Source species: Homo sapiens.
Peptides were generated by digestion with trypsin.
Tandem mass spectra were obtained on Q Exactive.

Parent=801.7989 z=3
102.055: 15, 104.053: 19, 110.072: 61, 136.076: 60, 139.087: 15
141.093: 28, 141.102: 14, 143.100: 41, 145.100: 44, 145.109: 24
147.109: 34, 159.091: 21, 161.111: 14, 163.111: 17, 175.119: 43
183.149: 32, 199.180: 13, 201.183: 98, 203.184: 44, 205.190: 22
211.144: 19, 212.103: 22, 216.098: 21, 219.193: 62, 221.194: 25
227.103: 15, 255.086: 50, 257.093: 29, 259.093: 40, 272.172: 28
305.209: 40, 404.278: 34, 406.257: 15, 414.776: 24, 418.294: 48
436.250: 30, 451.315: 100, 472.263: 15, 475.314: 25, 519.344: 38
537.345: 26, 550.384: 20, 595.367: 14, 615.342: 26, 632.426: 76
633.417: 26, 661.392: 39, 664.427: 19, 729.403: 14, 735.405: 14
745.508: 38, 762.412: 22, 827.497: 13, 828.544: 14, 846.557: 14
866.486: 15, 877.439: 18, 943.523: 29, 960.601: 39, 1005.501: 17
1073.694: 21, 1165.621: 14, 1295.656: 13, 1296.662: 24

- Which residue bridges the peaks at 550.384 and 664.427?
  Difference 114.043, in line with asparagine (N) (residue mass 114.043).

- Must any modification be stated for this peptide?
  Yes, the peptide is modified: an iTRAQ 8-plex tag on the N-terminus and an iTRAQ 8-plex tag on K16.

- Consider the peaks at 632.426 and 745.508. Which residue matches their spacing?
  The match is leucine or isoleucine (L/I): gap 113.082, residue mass 113.084.

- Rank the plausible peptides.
  [iTRAQ8plex]-TILITNLLSGMDYNVK[iTRAQ8plex], confident

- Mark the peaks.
  Imm-M (104.053), Imm-Y (136.076), intact tag (305.209), b1 (406.257), y1 (451.315), b2 (519.344), y2 (550.384), b3 (632.426), y3 (664.427), b4 (745.508), y4 (827.497), b5-H2O (828.544), b5 (846.557), b6 (960.601), b7 (1073.694)

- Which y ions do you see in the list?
  y1, y2, y3 and y4.

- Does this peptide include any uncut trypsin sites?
  None present.

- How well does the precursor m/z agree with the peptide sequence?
  Calculated m/z: 801.7974; error: +1.8 ppm.

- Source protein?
  Collagen alpha-1(XIV) chain (COL14A1, Q05707), residues 883 to 898.